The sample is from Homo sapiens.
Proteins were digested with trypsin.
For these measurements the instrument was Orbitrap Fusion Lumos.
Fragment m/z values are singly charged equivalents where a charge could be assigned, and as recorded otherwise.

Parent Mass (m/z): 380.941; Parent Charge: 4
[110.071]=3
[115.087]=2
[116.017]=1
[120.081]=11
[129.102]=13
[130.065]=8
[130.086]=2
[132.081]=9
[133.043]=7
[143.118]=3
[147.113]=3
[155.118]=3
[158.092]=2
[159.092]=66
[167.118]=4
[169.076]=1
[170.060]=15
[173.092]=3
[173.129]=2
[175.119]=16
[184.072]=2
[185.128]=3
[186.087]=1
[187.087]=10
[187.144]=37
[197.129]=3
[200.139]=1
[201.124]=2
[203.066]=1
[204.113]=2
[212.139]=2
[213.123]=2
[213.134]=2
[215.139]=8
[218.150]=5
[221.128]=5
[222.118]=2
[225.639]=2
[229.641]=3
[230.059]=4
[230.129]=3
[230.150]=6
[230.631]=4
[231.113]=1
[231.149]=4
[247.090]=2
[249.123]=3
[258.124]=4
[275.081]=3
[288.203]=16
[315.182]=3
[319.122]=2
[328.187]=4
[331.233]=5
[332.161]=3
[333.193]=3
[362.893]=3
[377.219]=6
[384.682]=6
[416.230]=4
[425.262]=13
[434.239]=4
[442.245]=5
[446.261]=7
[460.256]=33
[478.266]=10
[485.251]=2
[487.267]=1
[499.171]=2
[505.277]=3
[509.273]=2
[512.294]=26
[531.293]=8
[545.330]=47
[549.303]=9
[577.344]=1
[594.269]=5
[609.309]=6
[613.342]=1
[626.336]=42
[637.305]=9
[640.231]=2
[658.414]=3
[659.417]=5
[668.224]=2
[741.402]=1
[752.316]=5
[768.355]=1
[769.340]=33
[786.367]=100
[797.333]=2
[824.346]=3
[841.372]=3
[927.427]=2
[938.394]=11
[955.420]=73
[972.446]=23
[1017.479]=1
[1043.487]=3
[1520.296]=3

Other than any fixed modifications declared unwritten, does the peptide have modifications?
Yes (carbamidomethylation on C7).

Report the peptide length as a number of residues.
Its length is 12 residues.

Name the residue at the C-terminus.
Arginine, written R.

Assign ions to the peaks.
- y1, 175.119
- y2, 288.203
- y3, 425.262
- y3^2, 213.134
- y4, 512.294
- y5, 626.336
- y6, 786.367
- y7, 972.446
- y8, 1043.487
- b2, 230.150
- b3, 377.219
- b4, 478.266
- b5, 549.303
- y1-NH3, 158.092
- y5-NH3, 609.309
- y6-H2O, 768.355
- y6-NH3, 769.340
- y6-H2O^2, 384.682
- y7-NH3, 955.420
- b2-H2O, 212.139
- b2-NH3, 213.123
- b4-H2O, 460.256
- b4-H2O^2, 230.631
- b5-H2O, 531.293
- TA internal, 173.092
- TF-CO internal, 221.128
- AW-CO internal, 230.129
- TF-H2O internal, 231.113
- TF internal, 249.123
- AW internal, 258.124
- C(cam)N internal, 275.081
- C(cam)NSH internal, 499.171
- imm H, 110.071
- imm F, 120.081
- imm C(cam), 133.043
- imm W, 159.092

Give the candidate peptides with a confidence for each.
* KTFTAWC(cam)NSHLR (0.99)

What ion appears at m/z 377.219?
The signal at m/z 377.219 is annotated b3: the first 3 residues (KTF), charge 1+.